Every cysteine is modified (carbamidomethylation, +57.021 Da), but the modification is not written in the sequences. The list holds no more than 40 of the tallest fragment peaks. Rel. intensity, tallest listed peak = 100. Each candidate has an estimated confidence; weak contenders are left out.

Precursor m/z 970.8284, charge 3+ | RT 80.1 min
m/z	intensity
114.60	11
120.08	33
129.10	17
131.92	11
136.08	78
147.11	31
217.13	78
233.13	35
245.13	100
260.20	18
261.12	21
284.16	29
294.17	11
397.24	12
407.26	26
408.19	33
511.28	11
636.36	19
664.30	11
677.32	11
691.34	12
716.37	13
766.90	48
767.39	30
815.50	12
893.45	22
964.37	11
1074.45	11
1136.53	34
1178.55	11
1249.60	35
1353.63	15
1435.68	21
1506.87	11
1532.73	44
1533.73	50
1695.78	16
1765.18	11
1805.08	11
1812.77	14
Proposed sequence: KGQLTTDQVFPYPSVLNEEQTQFLK, low
Precursor neutral mass: 2909.463 Da
Matched peaks:
120.08  Imm-F
129.10  y1-H2O+
136.08  Imm-Y
147.11  y1+
260.20  y2+
284.16  int(PSV)
397.24  int(PSVL)
407.26  y3+
408.19  int(FPY)
511.28  b5-NH3+
636.36  y5+
766.90  y13++

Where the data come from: Sample source (organism): Homo sapiens. The sample: clinical group: histologically normal; time: adult; material: CD8+ T cells; extract: basic reversed-phase peptide fractionation; method: basic reversed-phase fractionation, LTQ Orbitrap Elite; fraction: 21. These are HCD spectra.